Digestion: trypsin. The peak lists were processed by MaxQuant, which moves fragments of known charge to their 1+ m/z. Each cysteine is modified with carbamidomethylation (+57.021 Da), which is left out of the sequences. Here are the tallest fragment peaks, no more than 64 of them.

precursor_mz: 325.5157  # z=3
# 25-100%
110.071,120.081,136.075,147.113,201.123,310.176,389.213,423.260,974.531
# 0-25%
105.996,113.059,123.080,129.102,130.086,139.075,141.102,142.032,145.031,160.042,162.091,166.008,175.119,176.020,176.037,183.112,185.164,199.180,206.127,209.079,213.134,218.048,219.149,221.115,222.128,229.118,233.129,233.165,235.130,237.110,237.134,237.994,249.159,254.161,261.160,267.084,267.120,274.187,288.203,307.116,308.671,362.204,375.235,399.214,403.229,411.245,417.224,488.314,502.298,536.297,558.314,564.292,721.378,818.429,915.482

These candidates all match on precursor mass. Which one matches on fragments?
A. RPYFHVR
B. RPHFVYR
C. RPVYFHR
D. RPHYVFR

RPYFHVR, option A.

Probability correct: 99%
Fragment assignments: [(110.071, "immonium H"), (120.081, "immonium F"), (136.075, "immonium Y"), (175.119, "y1"), (206.127, "y3(2+)"), (237.134, "b2-NH3"), (254.161, "b2"), (274.187, "y2"), (399.214, "b3-H2O"), (411.245, "y3"), (417.224, "b3"), (536.297, "a4"), (558.314, "y4"), (564.292, "b4"), (721.378, "y5"), (818.429, "y6"), (974.531, "precursor")]